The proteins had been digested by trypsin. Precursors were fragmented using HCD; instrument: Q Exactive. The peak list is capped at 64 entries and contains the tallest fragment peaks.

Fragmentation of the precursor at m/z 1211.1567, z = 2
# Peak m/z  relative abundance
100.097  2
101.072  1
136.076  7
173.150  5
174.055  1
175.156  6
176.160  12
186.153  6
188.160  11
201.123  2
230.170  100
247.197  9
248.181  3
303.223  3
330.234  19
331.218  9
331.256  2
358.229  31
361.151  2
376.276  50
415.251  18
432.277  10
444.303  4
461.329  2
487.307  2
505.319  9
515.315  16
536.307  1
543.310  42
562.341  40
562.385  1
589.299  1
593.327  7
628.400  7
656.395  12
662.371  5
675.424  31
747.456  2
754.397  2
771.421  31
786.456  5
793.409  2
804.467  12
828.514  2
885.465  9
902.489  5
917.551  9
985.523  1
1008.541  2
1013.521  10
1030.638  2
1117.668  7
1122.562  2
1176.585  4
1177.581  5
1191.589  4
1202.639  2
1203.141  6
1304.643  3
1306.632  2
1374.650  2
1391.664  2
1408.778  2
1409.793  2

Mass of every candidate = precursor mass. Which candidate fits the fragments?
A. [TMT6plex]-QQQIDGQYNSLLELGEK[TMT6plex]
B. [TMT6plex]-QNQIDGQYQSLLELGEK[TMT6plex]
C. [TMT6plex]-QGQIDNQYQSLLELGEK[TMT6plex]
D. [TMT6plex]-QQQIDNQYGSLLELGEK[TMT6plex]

It is C, [TMT6plex]-QGQIDNQYQSLLELGEK[TMT6plex]. Matched b and y ions stand at 11 for A, 15 for B, 19 for C and 11 for D.

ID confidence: near certain, 99%
Assignments:
230.170 cleaved tag
376.276 y(1)
543.310 b(3)
562.341 y(3)
771.421 b(5)
358.229 b(1)
675.424 y(4)
330.234 a(1)
415.251 b(2)
515.315 a(3)
656.395 b(4)
804.467 y(5)
1013.521 b(7)
917.551 y(6)
885.465 b(6)
505.319 y(2)
1117.668 y(8)
628.400 a(4)
136.076 imm Y
1177.581 b(8) 13C
786.456 y(5)-H2O
1176.585 b(8)
1304.643 b(9)
1202.639 parent-NH3^2+
1409.793 y(10) 13C
201.123 int(SL)
1030.638 y(7)
1408.778 y(10)
487.307 y(2)-H2O
1391.664 b(10)
1374.650 b(10)-NH3
754.397 b(5)-NH3
101.072 imm Q
985.523 a(7)